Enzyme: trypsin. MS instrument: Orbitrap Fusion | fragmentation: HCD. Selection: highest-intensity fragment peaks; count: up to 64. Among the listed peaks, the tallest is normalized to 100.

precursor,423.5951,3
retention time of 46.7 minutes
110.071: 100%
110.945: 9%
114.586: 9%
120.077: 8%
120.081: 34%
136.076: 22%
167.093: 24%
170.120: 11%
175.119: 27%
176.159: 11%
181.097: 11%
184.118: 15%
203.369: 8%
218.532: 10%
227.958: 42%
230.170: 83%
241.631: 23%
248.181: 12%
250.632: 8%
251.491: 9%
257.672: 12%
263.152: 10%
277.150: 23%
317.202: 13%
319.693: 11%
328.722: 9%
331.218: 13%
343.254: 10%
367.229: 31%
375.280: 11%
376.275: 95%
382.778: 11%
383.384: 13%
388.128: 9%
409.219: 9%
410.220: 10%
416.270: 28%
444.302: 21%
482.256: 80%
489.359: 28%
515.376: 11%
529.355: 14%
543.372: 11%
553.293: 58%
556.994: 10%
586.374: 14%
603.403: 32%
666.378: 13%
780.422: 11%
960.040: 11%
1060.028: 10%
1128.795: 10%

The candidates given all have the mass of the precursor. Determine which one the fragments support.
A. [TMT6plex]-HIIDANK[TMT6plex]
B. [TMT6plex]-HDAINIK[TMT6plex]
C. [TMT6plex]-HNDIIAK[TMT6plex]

B
The counts of b and y ions that match are 3 for A, 11 for B and 3 for C.

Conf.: 99%
Ion assignments: 376.275 y1 | 489.359 y2 | 603.403 y3 | 367.229 b1 | 184.118 b1^2+ | 482.256 b2 | 241.631 b2^2+ | 553.293 b3 | 277.150 b3^2+ | 666.378 b4 | 780.422 b5 | 586.374 y3-NH3 | 110.071 imm H | 230.170 whole tag